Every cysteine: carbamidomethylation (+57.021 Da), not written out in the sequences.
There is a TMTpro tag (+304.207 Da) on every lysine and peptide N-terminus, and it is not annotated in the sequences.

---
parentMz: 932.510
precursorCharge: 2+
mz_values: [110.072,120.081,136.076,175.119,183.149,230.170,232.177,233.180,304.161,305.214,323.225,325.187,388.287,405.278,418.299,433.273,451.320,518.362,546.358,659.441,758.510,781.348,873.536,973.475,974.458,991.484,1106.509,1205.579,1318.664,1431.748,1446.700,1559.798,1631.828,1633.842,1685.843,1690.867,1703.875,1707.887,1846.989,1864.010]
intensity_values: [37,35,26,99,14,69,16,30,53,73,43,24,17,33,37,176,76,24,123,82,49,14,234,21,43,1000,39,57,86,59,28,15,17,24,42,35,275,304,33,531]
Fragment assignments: y1 175.119, y2 304.161, y6 781.348, y8 991.484, y9 1106.509, y10 1205.579, y11 1318.664, y12 1431.748, b1 433.273, b2 546.358, b3 659.441, b4 758.510, b5 873.536, y8-18 973.475, y8-17 974.458, a1 405.278, a2 518.362, parent 1864.010, int. PLN 325.187, imm(F) 120.081, cleaved tag 305.214
Ranking:
- QIIVDPLNFSEER - 99%
Formula: C77[13C]7H135N19[15N]2O26
Monoisotopic mass: 1863.0063 Da
Explained intensity: 71%
Backbone bonds with an ion: 8 of 12
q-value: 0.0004
Taxon: Python bivittatus
Observed mass: 1863.005 Da

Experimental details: The analysed material came from Python bivittatus. Recorded for this sample: material: heart ventricle tissue; mixed: pooled feeding timepoints (TMT multiplex). For digestion, trypsin was used. Tandem mass spectra were obtained on Q Exactive HF-X. Multiply charged fragments may be listed at their singly charged m/z, since the data were charge-deconvoluted.